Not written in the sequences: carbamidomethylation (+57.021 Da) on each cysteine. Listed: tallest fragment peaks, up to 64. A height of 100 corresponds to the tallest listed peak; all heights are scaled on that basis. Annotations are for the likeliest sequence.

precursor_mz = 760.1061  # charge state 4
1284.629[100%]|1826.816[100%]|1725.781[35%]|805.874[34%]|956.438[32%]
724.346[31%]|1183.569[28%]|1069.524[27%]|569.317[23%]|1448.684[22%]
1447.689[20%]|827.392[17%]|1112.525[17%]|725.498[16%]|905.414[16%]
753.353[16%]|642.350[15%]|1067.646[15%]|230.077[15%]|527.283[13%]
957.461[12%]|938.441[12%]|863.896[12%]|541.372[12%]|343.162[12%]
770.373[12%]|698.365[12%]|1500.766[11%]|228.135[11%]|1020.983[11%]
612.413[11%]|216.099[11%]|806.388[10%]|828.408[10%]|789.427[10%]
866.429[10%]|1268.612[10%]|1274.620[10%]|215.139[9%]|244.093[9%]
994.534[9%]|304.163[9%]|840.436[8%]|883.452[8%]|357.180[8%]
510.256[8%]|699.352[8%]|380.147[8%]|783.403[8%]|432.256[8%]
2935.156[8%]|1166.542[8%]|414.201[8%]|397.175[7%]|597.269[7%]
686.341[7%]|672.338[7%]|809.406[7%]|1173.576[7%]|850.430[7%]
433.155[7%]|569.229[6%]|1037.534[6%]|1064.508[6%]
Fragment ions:
internal-TN	216.099
internal-NL	228.135
internal-DN	230.077
internal-DQ	244.093
y_2	304.163
internal-LDN	343.162
y_8^3+	357.180
internal-TDY	380.147
b_4-NH3	397.175
b_4	414.201
y_3	432.256
b_5-NH3	510.256
b_5	527.283
y_4	569.317
y_5	698.365
y_11^2+	724.346
b_7-NH3	753.353
b_7	770.373
y_12^2+	805.874
y_6-H2O	809.406
y_6	827.392
b_8-NH3	866.429
b_8	883.452
y_14-NH3^2+	905.414
y_7-H2O	938.441
y_7	956.438
y_8	1069.524
b_10	1112.525
y_9-NH3	1166.542
y_9	1183.569
y_10	1284.629
y_11	1447.689
y_11 isotope	1448.684
y_13	1725.781
y_14	1826.816
Best hit: ALDNLDQINDVTDYYTNIEEEHKER, probability 99%
Theoretical neutral mass: 3036.3949 Da
Error: +0.1 ppm
Explained intensity: 72%
Bond coverage: 18 of 24

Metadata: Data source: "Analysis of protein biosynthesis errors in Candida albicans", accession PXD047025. Organism(s): Candida albicans. Recorded for this sample: strain: T0; genotype: wild type; material: cells; medium: YPD; time: exponential phase (OD 1.0-1.5). Proteolysis was carried out with trypsin. The mass spectrometer was Q Exactive.